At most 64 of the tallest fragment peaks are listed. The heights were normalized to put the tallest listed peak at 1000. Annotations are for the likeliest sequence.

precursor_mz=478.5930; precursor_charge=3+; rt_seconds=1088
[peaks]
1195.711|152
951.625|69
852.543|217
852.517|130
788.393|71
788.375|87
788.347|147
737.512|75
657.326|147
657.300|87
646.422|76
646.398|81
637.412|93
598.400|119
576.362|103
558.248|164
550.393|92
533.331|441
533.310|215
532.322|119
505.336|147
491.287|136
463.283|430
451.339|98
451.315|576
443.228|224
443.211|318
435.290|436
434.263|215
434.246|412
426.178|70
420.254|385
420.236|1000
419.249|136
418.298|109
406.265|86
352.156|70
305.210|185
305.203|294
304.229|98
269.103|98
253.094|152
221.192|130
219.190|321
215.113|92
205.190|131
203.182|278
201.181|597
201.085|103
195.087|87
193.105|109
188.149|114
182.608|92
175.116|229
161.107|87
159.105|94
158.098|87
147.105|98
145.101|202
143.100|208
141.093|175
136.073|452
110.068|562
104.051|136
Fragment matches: y1 = 175.116; y3 = 443.211; y4 = 558.248; y5 = 657.326; y6 = 788.347; b1 = 420.236; b2 = 533.331; b3 = 646.398; a2 = 505.336; internal VDH = 352.156; imm M = 104.051; imm H = 110.068; whole tag = 305.210
Suggested sequence: [iTRAQ8plex]-DIIMVDHMR 0.99
PTMs: an iTRAQ 8-plex tag on the N-terminus | Chemical formula: C54[13C]7H104N17[15N]O17S2 | Theoretical neutral mass: 1432.7473 Da | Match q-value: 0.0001 | Source protein: Adenosylhomocysteinase (Ahy_B03g061767, A0A444ZRU7) | Order taken from the database: H7-M8

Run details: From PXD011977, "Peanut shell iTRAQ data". organism=Arachis hypogaea. Experimental condition: run type: fraction series; material: shell; extract: high-pH reversed-phase peptide fraction; itraq channels: mixed treatment conditions. Enzymatic digestion was performed using trypsin. Acquisition was done on TripleTOF 5600.